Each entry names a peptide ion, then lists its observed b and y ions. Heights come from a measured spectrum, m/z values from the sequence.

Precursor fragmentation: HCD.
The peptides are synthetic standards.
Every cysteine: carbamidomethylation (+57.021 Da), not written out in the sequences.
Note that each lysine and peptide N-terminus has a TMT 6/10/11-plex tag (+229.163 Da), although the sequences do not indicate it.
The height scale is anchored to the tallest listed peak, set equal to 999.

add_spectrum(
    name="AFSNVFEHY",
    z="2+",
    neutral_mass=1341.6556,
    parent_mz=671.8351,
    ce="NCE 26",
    msms=[(301.207, 30, "b1"), (319.140, 500, "y2"), (448.183, 100, "y3"), (535.308, 20, "b3"), (581.298, 779, "b8++"), (595.251, 70, "y4"), (649.351, 180, "b4"), (694.320, 20, "y5"), (748.419, 350, "b5"), (895.488, 290, "b6"), (1024.530, 999, "b7"), (1042.463, 20, "y8")]
)

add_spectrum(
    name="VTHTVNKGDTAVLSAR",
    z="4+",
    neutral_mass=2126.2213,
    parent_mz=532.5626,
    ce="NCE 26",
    msms=[(175.119, 12, "y1"), (223.640, 3, "y4++"), (246.156, 3, "y2"), (273.174, 6, "y5++"), (284.176, 56, "b3++"), (333.188, 31, "y3"), (334.700, 134, "b4++"), (384.234, 53, "b5++"), (413.592, 62, "b7+++"), (430.286, 16, "b2"), (432.599, 19, "b8+++"), (441.256, 19, "b6++"), (446.272, 65, "y4"), (470.942, 115, "b9+++"), (504.624, 44, "b10+++"), (520.968, 16, "y13+++"), (528.303, 999, "b11+++"), (545.341, 53, "y5"), (561.326, 62, "b12+++"), (566.655, 3, "y14+++"), (567.345, 53, "b3"), (599.021, 19, "b13+++"), (616.378, 34, "y6"), (623.869, 37, "y10++"), (628.031, 3, "b14+++"), (651.711, 6, "b15+++"), (668.393, 9, "b4"), (680.891, 311, "y11++"), (705.909, 12, "b9++"), (717.425, 59, "y7"), (730.425, 131, "y12++"), (756.433, 6, "b10++"), (780.949, 62, "y13++"), (791.951, 16, "b11++"), (832.452, 12, "y8"), (841.486, 6, "b12++"), (889.474, 31, "y9")]
)

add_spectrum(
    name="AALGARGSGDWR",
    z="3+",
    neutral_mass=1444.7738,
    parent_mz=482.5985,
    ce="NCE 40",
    msms=[(175.119, 290, "y1"), (301.207, 110, "b1"), (361.198, 999, "y2"), (372.244, 240, "b2"), (385.248, 40, "b6++"), (485.328, 100, "b3"), (485.785, 30, "b9++"), (533.247, 30, "y4"), (542.350, 240, "b4"), (543.299, 480, "b10++"), (613.387, 80, "b5"), (620.279, 30, "y5"), (636.338, 20, "b11++"), (677.300, 130, "y6")]
)

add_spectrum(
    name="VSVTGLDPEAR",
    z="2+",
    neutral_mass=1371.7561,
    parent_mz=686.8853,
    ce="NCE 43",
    msms=[(175.119, 230, "y1"), (246.156, 549, "y2"), (329.239, 180, "b1"), (416.271, 220, "b2"), (472.251, 999, "y4"), (515.339, 100, "b3"), (616.387, 70, "b4"), (673.408, 110, "b5"), (786.492, 30, "b6"), (858.432, 10, "y8"), (901.519, 160, "b7"), (1044.532, 30, "y10")]
)

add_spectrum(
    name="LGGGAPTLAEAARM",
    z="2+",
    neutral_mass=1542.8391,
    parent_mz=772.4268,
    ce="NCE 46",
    msms=[(150.058, 20, "y1"), (306.159, 110, "y2"), (343.254, 470, "b1"), (377.197, 70, "y3"), (400.276, 160, "b2"), (448.234, 390, "y4"), (457.297, 180, "b3"), (514.319, 519, "b4"), (577.276, 40, "y5"), (585.356, 999, "b5"), (648.313, 50, "y6"), (682.409, 50, "b6"), (761.397, 50, "y7"), (783.456, 440, "b7"), (896.540, 100, "b8"), (959.498, 70, "y9"), (967.577, 40, "b9"), (1030.535, 20, "y10"), (1087.556, 20, "y11"), (1096.620, 30, "b10"), (1144.578, 20, "y12"), (1201.599, 80, "y13")]
)

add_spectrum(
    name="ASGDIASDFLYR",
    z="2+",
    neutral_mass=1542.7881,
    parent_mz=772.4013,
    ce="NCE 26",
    msms=[(175.119, 300, "y1"), (301.207, 240, "b1"), (338.182, 40, "y2"), (388.239, 90, "b2"), (445.261, 40, "b3"), (451.266, 30, "y3"), (560.288, 629, "b4"), (598.335, 999, "y4"), (673.372, 130, "b5"), (713.362, 30, "y5"), (744.409, 130, "b6"), (800.394, 30, "y6"), (831.441, 50, "b7"), (871.431, 70, "y7"), (946.468, 969, "b8"), (984.515, 460, "y8"), (1093.536, 140, "b9"), (1099.542, 20, "y9"), (1156.563, 70, "y10"), (1206.620, 160, "b10"), (1243.595, 170, "y11"), (1369.684, 90, "b11")]
)